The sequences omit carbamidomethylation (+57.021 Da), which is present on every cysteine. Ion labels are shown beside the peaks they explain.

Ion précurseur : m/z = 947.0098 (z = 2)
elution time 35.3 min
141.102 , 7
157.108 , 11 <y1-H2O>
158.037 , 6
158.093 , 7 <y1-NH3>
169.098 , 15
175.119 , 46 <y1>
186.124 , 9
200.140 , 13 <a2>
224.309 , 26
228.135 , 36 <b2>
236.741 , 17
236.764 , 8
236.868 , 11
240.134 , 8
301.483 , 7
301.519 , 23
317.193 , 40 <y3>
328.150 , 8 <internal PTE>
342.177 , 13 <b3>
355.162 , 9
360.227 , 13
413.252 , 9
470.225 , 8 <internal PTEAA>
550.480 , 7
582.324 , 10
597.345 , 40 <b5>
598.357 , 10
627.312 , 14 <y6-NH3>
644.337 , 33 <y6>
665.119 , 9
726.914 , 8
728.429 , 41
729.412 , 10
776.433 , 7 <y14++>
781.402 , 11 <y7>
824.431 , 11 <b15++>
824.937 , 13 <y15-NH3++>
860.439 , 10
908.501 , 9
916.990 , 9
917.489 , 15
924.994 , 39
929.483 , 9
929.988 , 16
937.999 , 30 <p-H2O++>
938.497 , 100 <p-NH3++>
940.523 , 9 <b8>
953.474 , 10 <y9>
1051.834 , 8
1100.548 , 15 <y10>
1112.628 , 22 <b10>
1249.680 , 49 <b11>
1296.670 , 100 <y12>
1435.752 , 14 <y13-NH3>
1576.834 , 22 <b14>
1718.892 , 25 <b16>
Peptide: NLNVRPVFTAHPTEAAR 0.99
Monoisotopic mass: 1892.0017 Da | Precursor error: +1.8 ppm | Share of listed intensity explained: 65% | Protein's organism: Streptomyces peucetius | Residues the ladder does not order: N1-L2, V4-R5, P6-V7, T9-A10, P12-E14

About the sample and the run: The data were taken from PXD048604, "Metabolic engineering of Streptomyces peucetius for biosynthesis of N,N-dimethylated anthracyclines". The sample derives from Streptomyces peucetius subsp. caesius. The peptides come from proteins digested with trypsin. Acquisition: HCD on Q Exactive HF.